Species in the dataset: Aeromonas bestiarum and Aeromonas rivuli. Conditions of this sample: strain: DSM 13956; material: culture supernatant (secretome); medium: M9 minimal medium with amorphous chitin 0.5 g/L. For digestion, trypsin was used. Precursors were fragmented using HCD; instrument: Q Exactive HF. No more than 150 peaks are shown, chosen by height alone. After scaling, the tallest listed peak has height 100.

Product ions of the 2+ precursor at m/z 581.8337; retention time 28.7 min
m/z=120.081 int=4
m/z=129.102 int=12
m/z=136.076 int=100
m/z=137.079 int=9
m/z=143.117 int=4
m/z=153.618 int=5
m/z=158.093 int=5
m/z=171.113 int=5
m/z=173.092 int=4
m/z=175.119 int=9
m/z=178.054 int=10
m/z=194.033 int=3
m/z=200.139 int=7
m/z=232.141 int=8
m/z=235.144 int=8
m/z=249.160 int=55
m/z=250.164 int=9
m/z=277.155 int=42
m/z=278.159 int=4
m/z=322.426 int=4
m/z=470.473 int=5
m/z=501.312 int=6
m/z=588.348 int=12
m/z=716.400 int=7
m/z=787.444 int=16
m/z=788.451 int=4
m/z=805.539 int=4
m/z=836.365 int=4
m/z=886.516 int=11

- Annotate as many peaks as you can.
  y_1 175.119, y_2 232.141, y_5 501.312, y_6 588.348, y_7 716.400, y_8 787.444, y_9 886.516, b_2 277.155, y_1-NH3 158.093, a_2 249.160, internal-VA-CO 143.117, internal-VA 171.113, imm Y 136.076, imm Y 13C 137.079, a_2 13C 250.164, b_2 13C 278.159, y_8 13C 788.451

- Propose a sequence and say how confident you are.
  LYVAQSGLVGR (99%)

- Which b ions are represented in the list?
  b2.

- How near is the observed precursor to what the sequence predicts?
  Error +1.9 ppm vs. calculated m/z 581.8326.

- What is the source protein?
  Membrane protein insertase YidC (yidC, A0A3G9I9T9, Aeromonas caviae), residues 114 to 124 (shared; other genes: 1).